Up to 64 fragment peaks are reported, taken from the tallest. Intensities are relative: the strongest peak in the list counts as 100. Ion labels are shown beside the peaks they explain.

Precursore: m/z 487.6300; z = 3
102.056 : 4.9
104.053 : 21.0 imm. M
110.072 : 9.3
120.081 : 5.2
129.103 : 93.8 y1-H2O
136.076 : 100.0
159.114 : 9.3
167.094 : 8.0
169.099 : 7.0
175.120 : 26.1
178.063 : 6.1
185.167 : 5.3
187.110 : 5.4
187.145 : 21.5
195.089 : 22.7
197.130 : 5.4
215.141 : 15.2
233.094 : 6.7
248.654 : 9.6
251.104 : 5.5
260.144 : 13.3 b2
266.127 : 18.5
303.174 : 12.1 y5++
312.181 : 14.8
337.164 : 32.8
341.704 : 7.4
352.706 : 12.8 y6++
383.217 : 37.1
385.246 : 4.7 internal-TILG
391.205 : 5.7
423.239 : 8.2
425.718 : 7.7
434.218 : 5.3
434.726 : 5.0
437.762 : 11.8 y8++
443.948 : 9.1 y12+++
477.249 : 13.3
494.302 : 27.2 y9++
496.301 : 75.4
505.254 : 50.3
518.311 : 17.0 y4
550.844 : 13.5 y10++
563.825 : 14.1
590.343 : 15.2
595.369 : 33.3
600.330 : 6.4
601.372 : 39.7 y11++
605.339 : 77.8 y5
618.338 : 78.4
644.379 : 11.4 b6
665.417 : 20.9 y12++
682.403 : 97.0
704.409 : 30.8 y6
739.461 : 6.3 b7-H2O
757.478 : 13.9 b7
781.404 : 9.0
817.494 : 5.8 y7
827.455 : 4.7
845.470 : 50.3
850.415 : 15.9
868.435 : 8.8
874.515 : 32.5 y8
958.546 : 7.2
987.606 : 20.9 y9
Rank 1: MKTILGLVSSQRK (99%)
Modified residues: none | Monoisotopic mass: 1459.8545 Da | Mass error: +9.4 ppm | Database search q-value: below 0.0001 | Protein match: Multimeric flavodoxin WrbA (DEACI_2590, A0A8S0W8M1) | Residues: 1-13 | Organism: Acididesulfobacillus acetoxydans | Precursor neutral mass: 1459.868 Da | Order not fixed by the main ion series: S10-K13
Another precursor seems to contribute: GHAAPALYSVLAHR/3 at m/z 488.27, with y1 175.120, b2 195.089, b3 266.127, y2 312.181, b4 337.164, y3 383.217, b5 434.218, y4 496.301, b6 505.254, y5 595.369, b7 618.338, y6 682.403, b8 781.404, y7 845.470, b9 868.435, y8 958.546

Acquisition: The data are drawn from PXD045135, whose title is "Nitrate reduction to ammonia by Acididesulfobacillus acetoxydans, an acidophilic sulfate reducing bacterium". In terms of species, the sample is from Acididesulfobacillus acetoxydans. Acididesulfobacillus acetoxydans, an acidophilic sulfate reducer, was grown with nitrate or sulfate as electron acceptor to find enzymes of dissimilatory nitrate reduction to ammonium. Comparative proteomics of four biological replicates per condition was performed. Protease for the digest: trypsin. Instrument: Orbitrap Exploris 480, HCD.